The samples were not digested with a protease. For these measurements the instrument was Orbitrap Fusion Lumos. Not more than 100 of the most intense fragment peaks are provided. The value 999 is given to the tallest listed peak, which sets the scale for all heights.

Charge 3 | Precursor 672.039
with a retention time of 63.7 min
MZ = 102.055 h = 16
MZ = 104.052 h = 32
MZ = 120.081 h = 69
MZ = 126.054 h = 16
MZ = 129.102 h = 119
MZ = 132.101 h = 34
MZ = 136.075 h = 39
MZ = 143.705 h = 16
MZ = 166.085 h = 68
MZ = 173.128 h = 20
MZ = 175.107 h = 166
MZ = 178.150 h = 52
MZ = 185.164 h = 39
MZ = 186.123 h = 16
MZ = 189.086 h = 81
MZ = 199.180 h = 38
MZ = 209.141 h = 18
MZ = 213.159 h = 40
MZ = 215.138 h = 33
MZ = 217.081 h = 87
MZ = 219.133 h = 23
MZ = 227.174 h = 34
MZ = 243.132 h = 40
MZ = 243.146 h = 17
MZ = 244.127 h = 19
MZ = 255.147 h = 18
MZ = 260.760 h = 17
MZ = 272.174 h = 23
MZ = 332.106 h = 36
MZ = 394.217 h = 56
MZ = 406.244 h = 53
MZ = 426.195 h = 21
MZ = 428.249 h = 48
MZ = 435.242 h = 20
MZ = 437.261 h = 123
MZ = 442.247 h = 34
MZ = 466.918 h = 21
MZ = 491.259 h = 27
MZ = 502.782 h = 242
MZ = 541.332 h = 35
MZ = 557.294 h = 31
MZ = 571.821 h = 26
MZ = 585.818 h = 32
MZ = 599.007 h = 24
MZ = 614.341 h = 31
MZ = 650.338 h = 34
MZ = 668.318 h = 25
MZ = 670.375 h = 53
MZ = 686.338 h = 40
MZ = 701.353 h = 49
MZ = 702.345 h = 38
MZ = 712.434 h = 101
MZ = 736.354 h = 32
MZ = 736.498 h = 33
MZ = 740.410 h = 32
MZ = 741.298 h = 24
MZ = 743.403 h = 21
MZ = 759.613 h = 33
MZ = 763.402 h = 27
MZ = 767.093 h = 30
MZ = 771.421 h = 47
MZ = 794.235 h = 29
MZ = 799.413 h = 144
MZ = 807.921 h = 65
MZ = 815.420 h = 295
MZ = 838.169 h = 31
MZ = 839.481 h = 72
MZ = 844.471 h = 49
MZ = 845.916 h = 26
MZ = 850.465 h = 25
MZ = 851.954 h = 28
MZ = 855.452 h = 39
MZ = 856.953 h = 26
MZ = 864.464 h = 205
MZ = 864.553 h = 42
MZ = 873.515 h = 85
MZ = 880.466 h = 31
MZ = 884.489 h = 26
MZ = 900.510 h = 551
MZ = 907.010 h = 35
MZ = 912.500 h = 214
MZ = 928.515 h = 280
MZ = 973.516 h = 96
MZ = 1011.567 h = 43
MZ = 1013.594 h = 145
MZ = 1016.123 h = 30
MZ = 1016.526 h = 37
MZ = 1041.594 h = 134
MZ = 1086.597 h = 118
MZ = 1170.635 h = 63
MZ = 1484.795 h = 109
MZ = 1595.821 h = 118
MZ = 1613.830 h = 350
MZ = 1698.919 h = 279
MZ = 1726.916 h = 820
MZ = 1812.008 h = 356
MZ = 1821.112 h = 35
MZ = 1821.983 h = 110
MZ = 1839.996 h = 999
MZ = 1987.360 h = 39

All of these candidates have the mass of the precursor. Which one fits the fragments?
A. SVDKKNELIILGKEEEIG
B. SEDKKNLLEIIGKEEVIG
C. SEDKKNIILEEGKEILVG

Candidate C. b and y ions matched to peaks: 0 for A, 10 for B and 17 for C.

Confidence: 0.99
Fragment annotation:
y2	175.107
y8	844.471
y9	973.516
y10	1086.597
b2	217.081
b3	332.106
b6	702.345
b7	815.420
b8	928.515
b9	1041.594
b10	1170.635
b10^2+	585.818
b11^2+	650.338
b13	1484.795
b14	1613.830
b15	1726.916
b16	1839.996
b14-H2O	1595.821
b15-NH3^2+	855.452
b16-H2O	1821.983
a2	189.086
a8	900.510
a9	1013.594
a15	1698.919
a16	1812.008
internal-LV-CO	185.164
internal-GK	186.123
internal-II-CO	199.180
internal-LV	213.159
internal-LE-CO	215.138
internal-II	227.174
internal-LE	243.132
internal-KN	243.146
internal-DK	244.127
internal-GKEI	428.249
imm(E)	102.055